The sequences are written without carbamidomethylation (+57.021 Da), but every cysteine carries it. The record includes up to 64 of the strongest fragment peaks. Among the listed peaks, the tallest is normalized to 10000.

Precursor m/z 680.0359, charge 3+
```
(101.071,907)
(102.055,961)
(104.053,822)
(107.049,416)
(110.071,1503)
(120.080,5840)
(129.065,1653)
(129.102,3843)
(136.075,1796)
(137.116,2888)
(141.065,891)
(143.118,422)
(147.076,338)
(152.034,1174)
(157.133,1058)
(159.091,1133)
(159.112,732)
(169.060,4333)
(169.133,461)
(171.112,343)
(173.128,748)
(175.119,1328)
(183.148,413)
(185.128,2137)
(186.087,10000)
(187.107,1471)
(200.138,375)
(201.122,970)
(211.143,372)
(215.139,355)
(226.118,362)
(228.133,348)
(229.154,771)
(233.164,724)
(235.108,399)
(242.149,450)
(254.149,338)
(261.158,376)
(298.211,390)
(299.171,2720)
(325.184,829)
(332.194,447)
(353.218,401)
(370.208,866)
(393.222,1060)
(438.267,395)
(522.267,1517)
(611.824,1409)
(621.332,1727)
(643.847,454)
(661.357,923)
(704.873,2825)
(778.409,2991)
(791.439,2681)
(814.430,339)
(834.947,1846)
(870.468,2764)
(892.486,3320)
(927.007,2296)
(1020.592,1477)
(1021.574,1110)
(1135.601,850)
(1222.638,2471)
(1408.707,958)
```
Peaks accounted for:
ion	m/z
b2+	186.087
imm(F)	120.080
b2-NH3+	169.060
y8+	892.486
y14++	778.409
y13++	704.873
y16++	870.468
b3+	299.171
y7+	791.439
y11+	1222.638
y17++	927.007
internal LA	185.128
y15++	834.947
y5+	621.332
y4+	522.267
internal SV	187.107
y11++	611.824
y1+	175.119
y3+	393.222
internal LA-CO	157.133
imm(E)	102.055
y12++	661.357
imm(Q)	101.071
b4+	370.208
y10+	1135.601
internal SV-CO	159.112
internal LF-CO	233.164
internal QL	242.149
internal ALF	332.194
internal GL-CO	143.118
internal FS	235.108
internal LAL	298.211
internal LF	261.158
internal GL	171.112
b16-H2O++	814.430
Likeliest peptide: GQLALFSVSDKTGLVEFAR
Confidence: near certain
Other candidates: none
Modifications: none | Error: -1.8 ppm | Share of listed intensity explained: 70% | Cleavages seen: 14 of 18 | Measured neutral mass: 2037.086 Da

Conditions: The sample analysed here came from Homo sapiens. Experimental condition: material: cell lysate; method: SILAC, Q Exactive; silac pair: MCF-10A vs MCF-7. The method of fragmentation was HCD.